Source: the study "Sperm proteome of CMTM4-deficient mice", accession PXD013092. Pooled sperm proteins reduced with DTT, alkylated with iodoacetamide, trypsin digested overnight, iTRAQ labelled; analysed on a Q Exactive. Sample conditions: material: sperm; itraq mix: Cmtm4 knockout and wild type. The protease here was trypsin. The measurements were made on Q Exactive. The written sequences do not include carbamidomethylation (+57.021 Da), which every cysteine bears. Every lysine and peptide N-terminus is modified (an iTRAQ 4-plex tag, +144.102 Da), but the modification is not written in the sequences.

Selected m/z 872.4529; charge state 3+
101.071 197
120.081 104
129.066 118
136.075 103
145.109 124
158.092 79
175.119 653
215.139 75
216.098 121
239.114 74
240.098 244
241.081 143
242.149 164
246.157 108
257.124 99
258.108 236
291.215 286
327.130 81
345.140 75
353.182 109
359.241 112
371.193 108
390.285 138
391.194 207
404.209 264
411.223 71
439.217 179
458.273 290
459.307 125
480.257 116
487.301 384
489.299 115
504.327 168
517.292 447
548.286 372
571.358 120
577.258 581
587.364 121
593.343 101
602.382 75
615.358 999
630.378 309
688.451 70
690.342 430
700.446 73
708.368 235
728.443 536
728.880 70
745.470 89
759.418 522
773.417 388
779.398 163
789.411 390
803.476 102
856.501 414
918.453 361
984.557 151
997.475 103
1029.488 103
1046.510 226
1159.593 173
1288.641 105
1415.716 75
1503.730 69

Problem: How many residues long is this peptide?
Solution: Length: 21 residues.

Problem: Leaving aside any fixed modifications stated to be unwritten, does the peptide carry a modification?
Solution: No reportable modification.

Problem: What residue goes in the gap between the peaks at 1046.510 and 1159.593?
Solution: Between the peaks lies a gap of 113.083, matching leucine or isoleucine (L/I), for which the residue mass is 113.084.

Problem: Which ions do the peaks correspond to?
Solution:
175.119 y1 +R
391.194 y3 +TD
577.258 y5 +GE
690.342 y6 +L
789.411 y7 +V
918.453 y8 +E
1046.510 y9 +Q
1159.593 y10 +L
1288.641 y11 +E
1503.730 y13 +SQ
246.157 b1 +T
359.241 b2 +L
487.301 b3 +Q
615.358 b4 +Q
728.443 b5 +L
856.501 b6 +Q
984.557 b7 +Q
158.092 y1-NH3
1029.488 y9-NH3
459.307 a3
587.364 a4
700.446 a5
216.098 internal-QS
240.098 internal-QE-H2O
242.149 internal-LQ
257.124 internal-QQ
258.108 internal-QE
327.130 internal-SQE-H2O
345.140 internal-SQE
353.182 internal-QEL-H2O
371.193 internal-QEL
101.071 Imm-Q
145.109 tag ion

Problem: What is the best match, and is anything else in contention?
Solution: TLQQLQQQSQELQEVLGETDR [99%]